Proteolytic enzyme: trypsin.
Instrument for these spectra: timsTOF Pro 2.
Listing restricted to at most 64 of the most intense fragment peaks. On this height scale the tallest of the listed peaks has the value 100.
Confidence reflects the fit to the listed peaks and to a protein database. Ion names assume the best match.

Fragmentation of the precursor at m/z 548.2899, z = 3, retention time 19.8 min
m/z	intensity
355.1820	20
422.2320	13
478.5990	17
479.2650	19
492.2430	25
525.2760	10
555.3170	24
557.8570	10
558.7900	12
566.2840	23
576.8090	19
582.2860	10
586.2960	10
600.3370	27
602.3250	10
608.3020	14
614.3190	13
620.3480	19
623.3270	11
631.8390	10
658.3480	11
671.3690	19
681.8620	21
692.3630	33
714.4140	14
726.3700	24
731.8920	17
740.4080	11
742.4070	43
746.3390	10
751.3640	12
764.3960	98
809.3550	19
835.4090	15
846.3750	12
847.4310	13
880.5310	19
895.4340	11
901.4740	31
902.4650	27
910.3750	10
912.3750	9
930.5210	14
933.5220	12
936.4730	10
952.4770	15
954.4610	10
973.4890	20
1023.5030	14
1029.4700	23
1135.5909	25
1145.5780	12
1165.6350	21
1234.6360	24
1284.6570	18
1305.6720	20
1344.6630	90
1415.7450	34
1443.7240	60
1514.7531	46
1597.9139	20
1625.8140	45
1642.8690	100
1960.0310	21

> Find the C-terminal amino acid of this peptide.
Y, that is, tyrosine.

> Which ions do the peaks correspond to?
y(7) (764.3960); y(13) (1344.6630); y(14) (1443.7240); y(15) (1514.7531); b(8) (742.4070); b(6) (600.3370); y(4) (492.2430); b(14)^2 (681.8620); y(5) (620.3480); b(7) (671.3690); y(12)^2 (608.3020); a(8) (714.4140); b(11) (1023.5030); b(10) (936.4730); y(9)-H2O (954.4610)

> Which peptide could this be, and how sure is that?
KAVETAAAHGSKPNVY (prob. 99%)

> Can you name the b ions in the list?
b6, b7, b8, b10, b11 and b14.

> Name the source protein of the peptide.
Protein-glutamine gamma-glutamyltransferase K (TGM1, P22735), residues 555 to 570.

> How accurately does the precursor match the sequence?
Calculated m/z: 548.2898; error: +0.2 ppm.